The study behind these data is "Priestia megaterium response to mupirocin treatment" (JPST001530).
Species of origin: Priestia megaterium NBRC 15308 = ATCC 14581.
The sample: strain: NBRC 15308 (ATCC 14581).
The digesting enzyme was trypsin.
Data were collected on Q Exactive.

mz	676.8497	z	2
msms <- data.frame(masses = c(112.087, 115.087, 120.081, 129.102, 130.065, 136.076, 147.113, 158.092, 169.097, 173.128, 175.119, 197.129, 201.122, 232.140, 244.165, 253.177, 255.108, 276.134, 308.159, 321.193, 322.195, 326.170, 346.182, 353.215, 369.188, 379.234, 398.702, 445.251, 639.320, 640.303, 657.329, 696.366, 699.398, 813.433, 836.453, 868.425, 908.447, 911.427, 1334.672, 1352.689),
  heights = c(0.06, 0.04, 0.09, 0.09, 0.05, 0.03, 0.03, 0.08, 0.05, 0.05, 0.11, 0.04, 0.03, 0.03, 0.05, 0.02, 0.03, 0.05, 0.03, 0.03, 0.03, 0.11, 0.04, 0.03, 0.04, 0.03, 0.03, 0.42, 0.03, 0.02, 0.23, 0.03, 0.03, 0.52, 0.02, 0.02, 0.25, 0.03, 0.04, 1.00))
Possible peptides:
1. (-17.03)-QITVDRPDVNGR	firm, 99%
Mods: cyclisation to pyroglutamate on the N-terminus
Calculated mass: 1351.6844 Da
Error: +0.3 ppm
Share of listed intensity explained: 81%
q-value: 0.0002
From protein: ATP-dependent zinc metalloprotease FtsH (ftsH, A0A0B6AK30)
Position in protein: 328-339
Species: Priestia megaterium
Stretches of unproven order: Q1-T3, V4-D5, P7-D8
Marked peaks: imm(R-NH3) (112.087), y1-NH3 (158.092), int. TV-CO (173.128), y1 (175.119), a2 (197.129), int. TV (201.122), y2 (232.140), b3-H2O (308.159), b3 (326.170), y3 (346.182), int. DRP (369.188), y7-NH3²⁺ (398.702), y4 (445.251), y6-H2O (639.320), y6-NH3 (640.303), y6 (657.329), b6 (696.366), y7 (813.433), b8 (908.447), y8-NH3 (911.427), parent (1352.689)